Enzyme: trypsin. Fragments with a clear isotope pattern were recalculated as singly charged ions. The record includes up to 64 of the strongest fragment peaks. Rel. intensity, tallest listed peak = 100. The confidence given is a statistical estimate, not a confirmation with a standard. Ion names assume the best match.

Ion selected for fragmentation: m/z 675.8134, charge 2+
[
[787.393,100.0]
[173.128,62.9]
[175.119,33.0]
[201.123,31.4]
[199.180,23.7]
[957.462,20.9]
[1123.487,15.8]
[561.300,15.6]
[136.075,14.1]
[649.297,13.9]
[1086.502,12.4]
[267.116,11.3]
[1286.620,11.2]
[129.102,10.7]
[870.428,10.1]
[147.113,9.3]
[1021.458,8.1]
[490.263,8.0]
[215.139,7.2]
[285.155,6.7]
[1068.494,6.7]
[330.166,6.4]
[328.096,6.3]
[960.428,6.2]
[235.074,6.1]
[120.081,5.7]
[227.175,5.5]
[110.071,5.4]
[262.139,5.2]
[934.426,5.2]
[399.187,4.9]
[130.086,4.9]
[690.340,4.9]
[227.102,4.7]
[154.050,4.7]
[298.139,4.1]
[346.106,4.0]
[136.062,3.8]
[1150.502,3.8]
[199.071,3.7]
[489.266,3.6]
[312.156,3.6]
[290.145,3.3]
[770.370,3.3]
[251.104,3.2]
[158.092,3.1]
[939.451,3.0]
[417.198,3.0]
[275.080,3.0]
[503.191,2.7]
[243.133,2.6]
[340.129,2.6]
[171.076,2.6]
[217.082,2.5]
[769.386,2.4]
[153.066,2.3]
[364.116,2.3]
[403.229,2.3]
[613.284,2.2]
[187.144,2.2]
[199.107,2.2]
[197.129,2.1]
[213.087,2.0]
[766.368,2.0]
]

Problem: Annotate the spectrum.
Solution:
- 175.119: y1 +R
- 290.145: y2 +D
- 403.229: y3 +L
- 490.263: y4 +S
- 561.300: y5 +A
- 690.340: y6 +E
- 787.393: y7 +P
- 934.426: y8 +M(ox)
- 1021.458: y9 +S
- 1150.502: y10 +E
- 201.123: b2 +SL
- 330.166: b3 +E
- 417.198: b4 +S
- 158.092: y1-NH3
- 769.386: y7-H2O
- 770.370: y7-NH3
- 870.428: y8-CH4SO
- 957.462: y9-CH4SO
- 1086.502: y10-CH4SO
- 312.156: b3-H2O
- 399.187: b4-H2O
- 173.128: a2
- 199.071: ES-H2O internal
- 199.107: PE-CO internal
- 215.139: LE-CO internal
- 217.082: ES internal
- 227.102: PE internal
- 235.074: SM(ox) internal
- 243.133: LE internal
- 298.139: PEA internal
- 346.106: ESM(ox)-H2O internal
- 364.116: ESM(ox) internal
- 613.284: PEASLD internal

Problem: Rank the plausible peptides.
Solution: SLESM(ox)PEASLDR [confident, 99%]

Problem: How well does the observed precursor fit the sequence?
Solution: The mass error is -0.8 ppm, as the calculated m/z is 675.8139.

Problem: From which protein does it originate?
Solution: DNA primase (SFRICE_009514, A0A2H1W7Q5, Spodoptera frugiperda), residues 255 to 266 (not unique: other genes encoding it, 1).